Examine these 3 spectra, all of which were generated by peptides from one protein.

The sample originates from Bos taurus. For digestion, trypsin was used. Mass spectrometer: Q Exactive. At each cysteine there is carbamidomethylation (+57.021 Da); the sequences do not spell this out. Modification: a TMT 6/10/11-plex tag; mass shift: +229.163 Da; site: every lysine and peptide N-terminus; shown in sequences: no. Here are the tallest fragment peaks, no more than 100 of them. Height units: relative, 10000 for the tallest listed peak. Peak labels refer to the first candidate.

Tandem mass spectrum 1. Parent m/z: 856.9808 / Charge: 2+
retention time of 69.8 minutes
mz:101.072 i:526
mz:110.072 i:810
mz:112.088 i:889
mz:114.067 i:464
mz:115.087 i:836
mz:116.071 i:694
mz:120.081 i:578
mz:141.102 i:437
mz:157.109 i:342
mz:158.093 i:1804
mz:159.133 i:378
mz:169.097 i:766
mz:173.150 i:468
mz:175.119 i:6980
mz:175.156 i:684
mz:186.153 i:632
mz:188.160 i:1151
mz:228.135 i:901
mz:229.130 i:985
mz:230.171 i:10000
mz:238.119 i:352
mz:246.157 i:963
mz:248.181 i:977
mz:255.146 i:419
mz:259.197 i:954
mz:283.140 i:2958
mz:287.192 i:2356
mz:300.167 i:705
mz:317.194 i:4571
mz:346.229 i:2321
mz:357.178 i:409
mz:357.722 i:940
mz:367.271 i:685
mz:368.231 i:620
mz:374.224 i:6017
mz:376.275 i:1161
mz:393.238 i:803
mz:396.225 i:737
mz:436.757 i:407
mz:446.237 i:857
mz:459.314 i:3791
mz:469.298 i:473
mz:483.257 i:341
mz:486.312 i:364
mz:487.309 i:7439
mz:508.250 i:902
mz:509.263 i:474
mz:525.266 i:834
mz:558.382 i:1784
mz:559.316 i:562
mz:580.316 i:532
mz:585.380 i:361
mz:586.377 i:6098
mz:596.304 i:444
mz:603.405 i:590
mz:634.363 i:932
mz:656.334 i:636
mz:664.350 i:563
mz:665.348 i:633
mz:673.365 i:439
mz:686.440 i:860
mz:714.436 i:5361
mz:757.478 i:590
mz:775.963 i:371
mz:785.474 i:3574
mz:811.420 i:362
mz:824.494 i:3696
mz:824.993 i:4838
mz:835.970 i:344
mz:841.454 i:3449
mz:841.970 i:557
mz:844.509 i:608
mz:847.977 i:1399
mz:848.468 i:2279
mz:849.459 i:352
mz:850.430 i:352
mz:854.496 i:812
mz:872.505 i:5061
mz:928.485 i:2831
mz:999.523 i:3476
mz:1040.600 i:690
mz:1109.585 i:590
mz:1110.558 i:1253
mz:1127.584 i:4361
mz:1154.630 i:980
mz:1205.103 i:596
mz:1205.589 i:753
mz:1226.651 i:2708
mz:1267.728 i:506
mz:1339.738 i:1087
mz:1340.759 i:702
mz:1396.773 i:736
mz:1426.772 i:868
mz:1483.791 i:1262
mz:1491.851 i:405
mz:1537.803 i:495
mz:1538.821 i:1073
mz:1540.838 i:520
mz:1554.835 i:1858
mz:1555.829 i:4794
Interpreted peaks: 175.119 [y1 +R]; 246.157 [y2 +A]; 317.194 [y3 +A]; 446.237 [y4 +E]; 559.316 [y5 +L]; 673.365 [y6 +N]; 841.454 [y8 +PA]; 928.485 [y9 +S]; 999.523 [y10 +A]; 1127.584 [y11 +Q]; 1226.651 [y12 +V]; 1339.738 [y13 +L]; 1426.772 [y14 +S]; 287.192 [b1 +G]; 374.224 [b2 +S]; 487.309 [b3 +L]; 586.377 [b4 +V]; 714.436 [b5 +Q]; 785.474 [b6 +A]; 872.505 [b7 +S]; 1040.600 [b9 +PA]; 1154.630 [b10 +N]; 1267.728 [b11 +L]; 1396.773 [b12 +E]; 157.109 [y1-H2O]; 158.093 [y1-NH3]; 229.130 [y2-NH3]; 300.167 [y3-NH3]; 656.334 [y6-NH3]; 1110.558 [y11-NH3]; 469.298 [b3-H2O]; 854.496 [b7-H2O]; 259.197 [a1]; 346.229 [a2]; 459.314 [a3]; 558.382 [a4]; 686.440 [a5]; 757.478 [a6]; 844.509 [a7]; 847.977 [precursor-H2O 2+]; 848.468 [precursor-NH3 2+]; 141.102 [int(PA-CO)]; 169.097 [int(PA)]; 228.135 [int(VQ)]; 283.140 [int(PAN)]; 357.178 [int(NLE)]; 396.225 [int(PANL)]; 525.266 [int(PANLE)]; 596.304 [int(PANLEA)]; 101.072 [immonium Q]; 112.088 [immonium R-NH3]; 230.171 [tag ion]
Top candidate: GSLVQASPANLEAAR
P(correct): 0.99

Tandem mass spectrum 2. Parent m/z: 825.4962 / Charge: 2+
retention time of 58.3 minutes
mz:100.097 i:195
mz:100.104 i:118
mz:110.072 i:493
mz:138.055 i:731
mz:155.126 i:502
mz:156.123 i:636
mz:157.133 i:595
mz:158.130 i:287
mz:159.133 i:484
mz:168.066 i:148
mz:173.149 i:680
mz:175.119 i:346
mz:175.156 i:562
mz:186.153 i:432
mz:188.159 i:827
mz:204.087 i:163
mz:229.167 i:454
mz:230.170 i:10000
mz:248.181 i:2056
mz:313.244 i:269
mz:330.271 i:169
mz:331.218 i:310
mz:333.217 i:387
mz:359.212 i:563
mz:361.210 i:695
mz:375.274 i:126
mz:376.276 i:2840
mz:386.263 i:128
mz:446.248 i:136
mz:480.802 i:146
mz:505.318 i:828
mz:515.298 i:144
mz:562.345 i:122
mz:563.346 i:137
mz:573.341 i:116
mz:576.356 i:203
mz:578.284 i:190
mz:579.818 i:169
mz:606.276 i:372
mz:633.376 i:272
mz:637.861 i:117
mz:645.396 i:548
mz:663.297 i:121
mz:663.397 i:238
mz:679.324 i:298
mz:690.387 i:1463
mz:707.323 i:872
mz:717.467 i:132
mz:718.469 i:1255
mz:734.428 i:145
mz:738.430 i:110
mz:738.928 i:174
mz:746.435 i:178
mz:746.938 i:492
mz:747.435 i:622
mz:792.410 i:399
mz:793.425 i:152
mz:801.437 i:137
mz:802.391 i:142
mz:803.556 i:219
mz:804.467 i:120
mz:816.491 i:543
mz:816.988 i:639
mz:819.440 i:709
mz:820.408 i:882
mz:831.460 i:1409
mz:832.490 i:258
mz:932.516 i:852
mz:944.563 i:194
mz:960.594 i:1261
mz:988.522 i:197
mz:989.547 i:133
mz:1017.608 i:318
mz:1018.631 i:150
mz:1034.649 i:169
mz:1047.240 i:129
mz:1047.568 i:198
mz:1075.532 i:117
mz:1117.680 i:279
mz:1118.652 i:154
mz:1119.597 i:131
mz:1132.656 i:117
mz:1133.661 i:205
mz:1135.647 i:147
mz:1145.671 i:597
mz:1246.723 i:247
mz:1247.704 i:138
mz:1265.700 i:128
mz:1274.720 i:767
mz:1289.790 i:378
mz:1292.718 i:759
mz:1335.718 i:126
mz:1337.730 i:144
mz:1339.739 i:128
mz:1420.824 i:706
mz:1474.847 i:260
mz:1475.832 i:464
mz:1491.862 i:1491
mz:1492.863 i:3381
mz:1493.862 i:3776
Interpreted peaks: 376.276 [y1 +K]; 505.318 [y2 +E]; 633.376 [y3 +Q]; 819.440 [y5 +EG]; 932.516 [y6 +L]; 1289.790 [y7 +K]; 645.396 [y7 2+]; 361.210 [b1 +M]; 718.469 [b2 +K]; 960.594 [b4 +LE]; 480.802 [b4 2+]; 1017.608 [b5 +G]; 1145.671 [b6 +Q]; 573.341 [b6 2+]; 1274.720 [b7 +E]; 637.861 [b7 2+]; 801.437 [y5-H2O]; 333.217 [a1]; 803.556 [a3]; 1117.680 [a6]; 1246.723 [a7]; 816.491 [precursor-H2O 2+]; 816.988 [precursor-NH3 2+]; 230.170 [tag ion]
Top candidate: MKLEGQEK
P(correct): 0.99
Likely also present: ESCTLPASAEK (2+, m/z 825.94): 446.248 [b2]; 576.356 [y3]; 606.276 [b3]; 707.323 [b4]; 734.428 [y5]; 820.408 [b5]; 944.563 [y7]; 1075.532 [b8]

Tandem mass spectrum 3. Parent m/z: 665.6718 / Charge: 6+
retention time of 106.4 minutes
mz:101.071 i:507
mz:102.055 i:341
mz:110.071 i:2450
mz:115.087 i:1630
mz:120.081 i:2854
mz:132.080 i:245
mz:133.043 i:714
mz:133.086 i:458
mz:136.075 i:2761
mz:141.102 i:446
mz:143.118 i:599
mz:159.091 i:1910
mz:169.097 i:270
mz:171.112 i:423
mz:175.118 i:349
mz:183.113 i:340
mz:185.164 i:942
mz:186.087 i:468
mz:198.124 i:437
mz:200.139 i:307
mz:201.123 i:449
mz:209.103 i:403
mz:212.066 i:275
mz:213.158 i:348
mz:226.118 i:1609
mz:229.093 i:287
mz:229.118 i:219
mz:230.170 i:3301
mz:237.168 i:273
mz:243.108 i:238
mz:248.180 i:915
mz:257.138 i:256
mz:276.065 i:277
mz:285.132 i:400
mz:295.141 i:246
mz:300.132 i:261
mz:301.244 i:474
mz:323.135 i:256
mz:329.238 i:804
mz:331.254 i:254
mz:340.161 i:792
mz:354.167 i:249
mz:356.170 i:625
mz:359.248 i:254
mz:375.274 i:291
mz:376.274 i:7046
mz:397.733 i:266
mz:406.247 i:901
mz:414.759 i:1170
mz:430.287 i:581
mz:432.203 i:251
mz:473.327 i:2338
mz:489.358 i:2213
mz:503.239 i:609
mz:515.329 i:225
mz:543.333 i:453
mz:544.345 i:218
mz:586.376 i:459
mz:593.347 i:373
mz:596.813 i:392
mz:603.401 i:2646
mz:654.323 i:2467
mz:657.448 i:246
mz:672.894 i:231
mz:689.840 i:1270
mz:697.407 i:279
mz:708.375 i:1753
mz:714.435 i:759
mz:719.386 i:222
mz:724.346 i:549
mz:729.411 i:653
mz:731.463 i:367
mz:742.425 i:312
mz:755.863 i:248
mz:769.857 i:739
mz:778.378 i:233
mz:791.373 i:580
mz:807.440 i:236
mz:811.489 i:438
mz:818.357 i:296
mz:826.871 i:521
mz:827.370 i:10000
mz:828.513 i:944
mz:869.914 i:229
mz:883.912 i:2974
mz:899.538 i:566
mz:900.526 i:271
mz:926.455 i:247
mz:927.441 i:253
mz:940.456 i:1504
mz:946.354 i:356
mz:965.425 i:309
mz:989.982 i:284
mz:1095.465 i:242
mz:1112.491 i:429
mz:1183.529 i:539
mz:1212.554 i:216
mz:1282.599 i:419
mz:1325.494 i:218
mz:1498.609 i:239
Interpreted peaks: 376.274 [y1 +K]; 489.358 [y2 +L]; 603.401 [y3 +N]; 731.463 [y4 +Q]; 828.513 [y5 +P]; 414.759 [y5 2+]; 329.238 [b1 +V]; 430.287 [b2 +T]; 593.347 [b3 +Y]; 708.375 [b4 +D]; 807.440 [b5 +V]; 596.813 [b8 2+ +NRD]; 654.323 [b9 2+ +D]; 689.840 [b10 2+ +A]; 769.857 [b11 2+ +C]; 827.370 [b12 2+ +D]; 883.912 [b13 2+ +L]; 940.456 [b14 2+ +L]; 989.982 [b15 2+ +V]; 359.248 [y1-NH3]; 586.376 [y3-NH3]; 714.435 [y4-NH3]; 811.489 [y5-NH3]; 406.247 [y5-NH3 2+]; 818.357 [b12-H2O 2+]; 301.244 [a1]; 141.102 [int(AP-CO)]; 143.118 [int(VA-CO)]; 169.097 [int(AP)]; 171.112 [int(VA)]; 185.164 [int(LV-CO)]; 186.087 [int(AN)]; 198.124 [int(PQ-CO)]; 201.123 [int(DL-CO)]; 209.103 [int(AH)]; 213.158 [int(LV)]; 226.118 [int(PQ)]; 229.093 [int(NN)]; 229.118 [int(DL)]; 243.108 [int(QN)]; 257.138 [int(HF-CO)]; 276.065 [int(CD)]; 285.132 [int(HF)]; 295.141 [int(FF)]; 300.132 [int(ANN)]; 340.161 [int(PQN)]; 356.170 [int(FAH)]; 432.203 [int(HFF)]; 503.239 [int(FAHF)]; 101.071 [immonium Q]; 110.071 [immonium H]; 120.081 [immonium F]; 133.043 [immonium C(cam)]; 136.075 [immonium Y]; 230.170 [tag ion]
Top candidate: VTYDVNRDDACDLLVANNYFAHFFAPQNLK
P(correct): 0.99

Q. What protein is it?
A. Inter-alpha-trypsin inhibitor heavy chain H1 (ITIH1, Q0VCM5).

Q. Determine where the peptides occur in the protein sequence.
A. VTYDVNRDDACDLLVANNYFAHFFAPQNLK (253-282), GSLVQASPANLEAAR (337-351), MKLEGQEK (574-581).

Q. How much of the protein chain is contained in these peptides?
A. 53 of 906 amino acid residues (6%).